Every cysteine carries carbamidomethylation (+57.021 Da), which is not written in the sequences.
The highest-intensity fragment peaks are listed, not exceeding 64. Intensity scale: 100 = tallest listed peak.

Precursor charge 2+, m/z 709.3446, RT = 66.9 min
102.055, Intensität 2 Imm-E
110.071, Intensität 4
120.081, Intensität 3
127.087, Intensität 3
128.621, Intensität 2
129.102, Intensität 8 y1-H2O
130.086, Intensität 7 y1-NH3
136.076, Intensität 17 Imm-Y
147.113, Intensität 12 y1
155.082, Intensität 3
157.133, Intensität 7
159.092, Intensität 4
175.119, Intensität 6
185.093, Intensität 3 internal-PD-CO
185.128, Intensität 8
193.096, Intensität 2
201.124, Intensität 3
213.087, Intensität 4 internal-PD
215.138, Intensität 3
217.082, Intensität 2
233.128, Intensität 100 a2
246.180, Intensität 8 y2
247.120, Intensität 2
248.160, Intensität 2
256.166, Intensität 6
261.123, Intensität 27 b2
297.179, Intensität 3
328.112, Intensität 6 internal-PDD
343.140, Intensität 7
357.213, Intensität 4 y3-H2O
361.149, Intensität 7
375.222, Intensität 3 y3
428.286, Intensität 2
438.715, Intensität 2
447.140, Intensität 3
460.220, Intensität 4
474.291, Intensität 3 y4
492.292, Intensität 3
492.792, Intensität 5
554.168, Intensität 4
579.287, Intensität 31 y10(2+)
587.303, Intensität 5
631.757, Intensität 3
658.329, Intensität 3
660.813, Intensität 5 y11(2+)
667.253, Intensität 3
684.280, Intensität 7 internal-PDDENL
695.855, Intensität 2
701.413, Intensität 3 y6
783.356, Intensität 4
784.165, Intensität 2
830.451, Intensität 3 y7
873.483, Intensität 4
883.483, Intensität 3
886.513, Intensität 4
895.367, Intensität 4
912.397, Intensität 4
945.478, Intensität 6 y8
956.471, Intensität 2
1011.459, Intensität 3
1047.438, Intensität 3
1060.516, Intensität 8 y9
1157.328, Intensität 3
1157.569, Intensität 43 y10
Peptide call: PYPDDENLVEVK
Estimated probability: 0.99
Modified residues: none; Elemental formula: C63H96N14O23; Calculated monoisotopic mass: 1416.6773 Da; Matched intensity: 67%; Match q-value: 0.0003; From protein: Puromycin-sensitive aminopeptidase (Npepps, Q11011); Neutral mass: 1416.675 Da

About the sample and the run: Species: Mus musculus. Sample details: material: retina; genotype: wild type; health: healthy; time: postnatal day 38; setting: dark rearing to postnatal day 28, then cyclic light rearing for 9 days; sex: female. Enzyme: trypsin. Peptides were fragmented with HCD and the spectra were recorded on Q Exactive.